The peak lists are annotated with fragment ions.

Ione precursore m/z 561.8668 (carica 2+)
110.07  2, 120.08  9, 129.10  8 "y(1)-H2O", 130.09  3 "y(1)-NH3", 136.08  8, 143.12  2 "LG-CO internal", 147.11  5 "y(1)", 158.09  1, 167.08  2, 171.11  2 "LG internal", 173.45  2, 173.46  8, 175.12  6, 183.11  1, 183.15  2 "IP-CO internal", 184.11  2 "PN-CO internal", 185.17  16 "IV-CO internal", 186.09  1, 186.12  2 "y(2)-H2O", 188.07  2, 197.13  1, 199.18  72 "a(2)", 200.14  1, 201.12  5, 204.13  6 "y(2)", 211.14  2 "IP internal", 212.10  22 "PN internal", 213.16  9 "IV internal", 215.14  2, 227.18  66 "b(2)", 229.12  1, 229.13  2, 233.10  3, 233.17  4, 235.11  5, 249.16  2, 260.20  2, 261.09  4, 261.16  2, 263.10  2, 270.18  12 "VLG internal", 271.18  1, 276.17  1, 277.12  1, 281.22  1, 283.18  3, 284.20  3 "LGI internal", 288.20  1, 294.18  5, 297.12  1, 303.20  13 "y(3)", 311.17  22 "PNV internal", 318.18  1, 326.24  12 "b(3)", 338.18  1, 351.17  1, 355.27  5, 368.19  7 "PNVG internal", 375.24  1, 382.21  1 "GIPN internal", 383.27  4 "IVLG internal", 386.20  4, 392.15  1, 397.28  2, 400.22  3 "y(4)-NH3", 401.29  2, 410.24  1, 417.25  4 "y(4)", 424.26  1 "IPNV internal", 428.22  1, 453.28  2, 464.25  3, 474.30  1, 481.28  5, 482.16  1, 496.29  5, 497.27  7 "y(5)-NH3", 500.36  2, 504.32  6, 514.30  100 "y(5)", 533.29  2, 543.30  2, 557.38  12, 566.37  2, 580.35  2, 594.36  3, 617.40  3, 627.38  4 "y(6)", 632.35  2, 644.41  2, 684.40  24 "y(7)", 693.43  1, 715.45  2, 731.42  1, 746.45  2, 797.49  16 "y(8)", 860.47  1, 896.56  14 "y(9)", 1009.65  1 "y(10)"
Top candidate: IIVLGIPNVGK
Chance of being right: 99%
Runners-up: none
Modified residues: none
Chemical formula: C53H95N13O13
Error: +1.6 ppm
Explained intensity: 72%
Bond coverage: 10 of 10
Source protein: Ribosome biogenesis GTPase A (ylqF, D5RD51)
Species: Fusobacterium nucleatum
Stretches of unproven order: none

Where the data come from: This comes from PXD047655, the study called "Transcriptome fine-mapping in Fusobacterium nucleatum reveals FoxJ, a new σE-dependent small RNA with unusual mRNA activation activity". Organism of origin: Fusobacterium nucleatum subsp. nucleatum ATCC 23726. Sample details: strain: ATCC 23726; material: cells; genome: NZ_CP028109.1. Digestion enzyme: trypsin. Fragmentation by HCD; spectra measured on Orbitrap Fusion.